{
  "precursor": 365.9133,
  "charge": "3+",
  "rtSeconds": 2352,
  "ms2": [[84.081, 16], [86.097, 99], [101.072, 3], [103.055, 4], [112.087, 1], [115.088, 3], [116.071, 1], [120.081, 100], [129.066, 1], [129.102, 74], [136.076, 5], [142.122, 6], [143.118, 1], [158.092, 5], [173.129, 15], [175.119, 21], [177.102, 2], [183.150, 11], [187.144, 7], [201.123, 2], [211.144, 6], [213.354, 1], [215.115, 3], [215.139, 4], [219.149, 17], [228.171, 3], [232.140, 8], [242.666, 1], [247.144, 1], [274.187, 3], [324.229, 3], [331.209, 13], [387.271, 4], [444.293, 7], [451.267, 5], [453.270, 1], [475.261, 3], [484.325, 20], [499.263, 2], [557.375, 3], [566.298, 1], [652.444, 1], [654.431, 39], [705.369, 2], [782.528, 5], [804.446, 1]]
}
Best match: ITVKPILVGR
Assignment confidence: 99%
Close rivals: n/a
Theoretical neutral mass: 1094.7176 Da
Cleavages seen: 8 of 9
Order not fixed by the main ion series: I1-T2
Marked peaks: y1 at 175.119, y2 at 232.140, y3 at 331.209, y4 at 444.293, y5 at 557.375, y6 at 654.431, y7 at 782.528, b2 at 215.139, b6 at 652.444, y1-17 at 158.092, y2-17 at 215.115, a2 at 187.144, internal-TV-28 at 173.129, internal-PI-28 at 183.150, internal-TV at 201.123, internal-PI at 211.144, internal-VK at 228.171, internal-PIL at 324.229, imm. K-17 at 84.081, imm. L/I at 86.097, imm. R-17 at 112.087

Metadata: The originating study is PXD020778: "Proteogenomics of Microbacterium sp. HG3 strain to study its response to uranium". Sample origin: Microbacterium sp. Sample details: strain: HG3. The enzyme used for digestion was trypsin. Spectra from Q Exactive HF.